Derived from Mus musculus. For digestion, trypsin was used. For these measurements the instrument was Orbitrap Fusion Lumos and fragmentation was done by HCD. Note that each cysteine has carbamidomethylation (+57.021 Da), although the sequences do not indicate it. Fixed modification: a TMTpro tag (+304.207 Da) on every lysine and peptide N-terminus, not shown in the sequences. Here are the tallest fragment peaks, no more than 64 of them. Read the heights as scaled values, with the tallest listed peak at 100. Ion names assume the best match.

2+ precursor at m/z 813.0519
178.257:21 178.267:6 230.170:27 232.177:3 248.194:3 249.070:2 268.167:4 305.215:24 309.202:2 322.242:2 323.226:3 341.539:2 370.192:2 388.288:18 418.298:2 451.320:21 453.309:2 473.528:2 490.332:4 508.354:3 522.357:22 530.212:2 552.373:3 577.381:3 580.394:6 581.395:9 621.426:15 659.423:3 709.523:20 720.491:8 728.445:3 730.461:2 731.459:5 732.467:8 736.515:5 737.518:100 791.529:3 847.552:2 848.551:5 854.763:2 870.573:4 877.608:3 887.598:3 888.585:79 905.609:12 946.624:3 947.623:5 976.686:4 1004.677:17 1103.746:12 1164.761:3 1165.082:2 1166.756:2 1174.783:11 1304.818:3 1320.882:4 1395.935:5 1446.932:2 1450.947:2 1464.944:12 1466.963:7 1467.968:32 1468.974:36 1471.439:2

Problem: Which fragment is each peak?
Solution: 451.320 [y1], 522.357 [y2], 621.426 [y3], 720.491 [y4], 791.529 [y5], 888.585 [y6], 737.518 [b1], 905.609 [b3], 1004.677 [b4], 1103.746 [b5], 552.373 [b5++], 1174.783 [b6], 887.598 [b3-H2O], 709.523 [a1], 877.608 [a3], 976.686 [a4], 268.167 [PAV internal], 305.215 [tag ion]

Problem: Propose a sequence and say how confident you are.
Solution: KPAVVAK (99%)

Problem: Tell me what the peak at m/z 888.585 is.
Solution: m/z 888.585 is identified as y6, representing the last 6 residues (PAVVAK), charge 1+.